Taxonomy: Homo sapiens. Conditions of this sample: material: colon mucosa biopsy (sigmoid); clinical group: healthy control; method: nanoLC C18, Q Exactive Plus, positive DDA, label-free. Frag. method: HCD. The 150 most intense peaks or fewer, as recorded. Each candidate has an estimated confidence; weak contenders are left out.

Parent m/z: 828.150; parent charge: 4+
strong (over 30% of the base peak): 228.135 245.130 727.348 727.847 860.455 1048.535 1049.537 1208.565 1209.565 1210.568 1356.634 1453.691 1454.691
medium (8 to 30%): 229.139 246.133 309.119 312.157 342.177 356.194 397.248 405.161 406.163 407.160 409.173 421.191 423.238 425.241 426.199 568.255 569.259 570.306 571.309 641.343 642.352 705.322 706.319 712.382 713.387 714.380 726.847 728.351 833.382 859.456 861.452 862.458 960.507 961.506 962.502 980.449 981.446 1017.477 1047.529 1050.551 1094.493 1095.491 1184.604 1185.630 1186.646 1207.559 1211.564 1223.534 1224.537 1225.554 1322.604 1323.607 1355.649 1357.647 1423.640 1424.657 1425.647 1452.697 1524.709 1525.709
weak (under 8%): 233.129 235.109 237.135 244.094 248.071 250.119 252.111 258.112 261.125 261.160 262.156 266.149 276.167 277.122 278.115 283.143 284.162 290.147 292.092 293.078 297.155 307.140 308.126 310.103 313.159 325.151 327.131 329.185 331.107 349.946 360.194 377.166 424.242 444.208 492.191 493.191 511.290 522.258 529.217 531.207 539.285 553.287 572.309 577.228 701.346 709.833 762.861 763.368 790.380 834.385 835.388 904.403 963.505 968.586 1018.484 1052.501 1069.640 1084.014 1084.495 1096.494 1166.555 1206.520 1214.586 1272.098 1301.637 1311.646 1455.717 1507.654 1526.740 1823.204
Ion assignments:
y2 276.167
y3 423.238
y3 isotope 424.242
y4-17 553.287
y4 570.306
y4 isotope 571.309
y4 2nd isotope 572.309
y5 641.343
y6 712.382
b7-17 727.348
b7-17 isotope 728.351
y7 859.456
y8 960.507
y9 1047.529
b21-18^2+ 1166.555
y10 1207.559
b12-18 1214.586
Assignment: QNMVSIAVGC(+57.02)ATRNRTVPFC(+57.02)STFAAFFTR [0.85]
Formula: C144H225N43O41S3
Calculated mass: 3308.6005 Da
Matched intensity: 14%
Bonds covered: 9 of 28
Protein match: Transketolase (TKT, P29401)
Residues: 367-395
Protein's organism: Homo sapiens
Precursor neutral mass: 3308.571 Da
Residues the ladder does not order: Q1-F19, T28-R29